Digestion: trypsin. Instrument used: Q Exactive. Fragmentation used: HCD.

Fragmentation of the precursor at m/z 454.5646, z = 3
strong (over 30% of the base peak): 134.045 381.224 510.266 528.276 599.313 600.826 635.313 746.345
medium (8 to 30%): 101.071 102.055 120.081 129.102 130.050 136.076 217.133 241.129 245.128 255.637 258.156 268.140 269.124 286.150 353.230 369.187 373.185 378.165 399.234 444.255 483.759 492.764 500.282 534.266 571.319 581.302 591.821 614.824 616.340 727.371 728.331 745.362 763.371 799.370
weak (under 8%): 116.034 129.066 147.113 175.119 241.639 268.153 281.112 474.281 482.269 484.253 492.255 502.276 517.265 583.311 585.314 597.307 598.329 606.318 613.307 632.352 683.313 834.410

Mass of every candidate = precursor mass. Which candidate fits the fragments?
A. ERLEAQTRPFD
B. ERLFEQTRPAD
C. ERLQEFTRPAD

A, ERLEAQTRPFD. In terms of matched b and y ions, the counts are 14 for A, 4 for B and 4 for C.

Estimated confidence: 0.99
Peak annotations:
134.045  y1
281.112  y2
378.165  y3
534.266  y4
635.313  y5
763.371  y6
834.410  y7
286.150  b2
399.234  b3
528.276  b4
599.313  b5
727.371  b6
492.764  b8(2+)
614.824  b10(2+)
116.034  y1-H2O
745.362  y6-H2O
746.345  y6-NH3
373.185  y6-H2O(2+)
268.140  b2-H2O
269.124  b2-NH3
381.224  b3-H2O
510.266  b4-H2O
255.637  b4-H2O(2+)
581.302  b5-H2O
483.759  b8-H2O(2+)
484.253  b8-NH3(2+)
102.055  a1
258.156  a2
500.282  a4
571.319  a5
217.133  int. PF-CO
245.128  int. PF
502.276  int. TRPF
101.071  immonium Q
120.081  immonium F